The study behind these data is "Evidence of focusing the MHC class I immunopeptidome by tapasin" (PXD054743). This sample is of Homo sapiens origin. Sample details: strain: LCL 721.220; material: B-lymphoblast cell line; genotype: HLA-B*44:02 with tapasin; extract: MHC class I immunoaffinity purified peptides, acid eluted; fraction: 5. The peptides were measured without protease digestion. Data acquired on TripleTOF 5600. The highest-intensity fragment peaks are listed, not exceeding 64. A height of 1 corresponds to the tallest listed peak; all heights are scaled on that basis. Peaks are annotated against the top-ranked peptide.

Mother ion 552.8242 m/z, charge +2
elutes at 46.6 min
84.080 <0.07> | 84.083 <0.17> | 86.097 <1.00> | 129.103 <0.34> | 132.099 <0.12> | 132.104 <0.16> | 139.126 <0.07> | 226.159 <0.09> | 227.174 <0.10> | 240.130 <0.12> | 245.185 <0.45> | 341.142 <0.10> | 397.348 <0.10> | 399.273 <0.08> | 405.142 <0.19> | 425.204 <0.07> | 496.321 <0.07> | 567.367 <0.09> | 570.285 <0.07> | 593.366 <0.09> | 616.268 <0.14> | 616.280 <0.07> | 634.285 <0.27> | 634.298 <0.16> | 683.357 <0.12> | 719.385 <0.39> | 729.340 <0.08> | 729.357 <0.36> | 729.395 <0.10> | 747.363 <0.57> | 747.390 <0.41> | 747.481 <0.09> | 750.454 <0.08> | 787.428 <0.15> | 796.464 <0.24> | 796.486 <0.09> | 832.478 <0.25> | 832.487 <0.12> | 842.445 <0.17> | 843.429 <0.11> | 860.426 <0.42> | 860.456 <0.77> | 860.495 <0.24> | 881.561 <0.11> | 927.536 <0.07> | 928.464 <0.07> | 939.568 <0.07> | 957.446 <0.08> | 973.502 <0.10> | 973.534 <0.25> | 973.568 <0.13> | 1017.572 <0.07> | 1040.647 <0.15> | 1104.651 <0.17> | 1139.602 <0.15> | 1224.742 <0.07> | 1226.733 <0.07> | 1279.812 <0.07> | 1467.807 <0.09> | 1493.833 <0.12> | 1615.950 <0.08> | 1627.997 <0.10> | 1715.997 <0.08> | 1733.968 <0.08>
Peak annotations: 86.097 = Imm-L/I, 860.456 = b7, 747.363 = b6, 245.185 = y2, 729.357 = b6-18, 634.285 = b5, 973.534 = b8, 405.142 = b3, 842.445 = b7-18, 132.104 = y1, 843.429 = b7-17, 227.174 = y2-18, 341.142 = b3-64, 616.280 = b5-18, 84.080 = Imm-K-17, 570.285 = b5-64
Leading candidate: M(ox)EQKTIILI
Probability: 99%
Other possibilities: -
PTMs: oxidation on M1; Formula: C49H89N11O15S; Error: +7.1 ppm; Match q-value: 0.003; Organism: Homo sapiens; Measured neutral mass: 1103.634 Da; Order not shown by the fragments: M1-Q3, K4-T5